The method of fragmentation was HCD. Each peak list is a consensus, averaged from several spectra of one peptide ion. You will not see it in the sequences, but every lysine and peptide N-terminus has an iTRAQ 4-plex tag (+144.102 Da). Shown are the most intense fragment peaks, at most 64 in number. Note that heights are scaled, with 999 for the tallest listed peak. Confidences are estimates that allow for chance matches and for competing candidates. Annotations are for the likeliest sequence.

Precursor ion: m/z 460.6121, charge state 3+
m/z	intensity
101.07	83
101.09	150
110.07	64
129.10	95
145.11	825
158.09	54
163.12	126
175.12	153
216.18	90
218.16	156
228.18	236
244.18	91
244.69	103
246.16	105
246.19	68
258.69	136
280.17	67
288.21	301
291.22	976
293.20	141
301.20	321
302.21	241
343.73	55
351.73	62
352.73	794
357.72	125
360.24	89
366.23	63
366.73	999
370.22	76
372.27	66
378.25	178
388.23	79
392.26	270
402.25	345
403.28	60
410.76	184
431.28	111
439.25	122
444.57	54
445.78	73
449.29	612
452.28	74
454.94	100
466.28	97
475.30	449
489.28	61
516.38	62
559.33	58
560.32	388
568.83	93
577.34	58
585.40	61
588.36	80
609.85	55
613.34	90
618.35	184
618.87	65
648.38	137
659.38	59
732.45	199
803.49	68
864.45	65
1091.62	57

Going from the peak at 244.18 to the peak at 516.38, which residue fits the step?
Gap of 272.20 observed, consistent with residue mass 272.20 for lysine (K) with an iTRAQ 4-plex tag.

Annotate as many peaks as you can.
ion	m/z
y1	291.22
y2	392.26
y3	449.29
y4	577.34
y5	648.38
y7	864.45
y8++	568.83
b1	244.18
b2	516.38
b2++	258.69
b3++	302.21
b4	732.45
b4++	366.73
b5	803.49
b5++	402.25
b6++	466.28
y3-H2O	431.28
y4-H2O	559.33
y4-NH3	560.32
y4-H2O++	280.17
b3-H2O	585.40
b3-H2O++	293.20
b4-H2O++	357.72
a1	216.18
precursor-NH3+++	454.94
KS internal	360.24
KSE internal	489.28
immonium Q	101.07
whole tag	145.11

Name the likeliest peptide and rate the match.
VKSEAQGTK, secure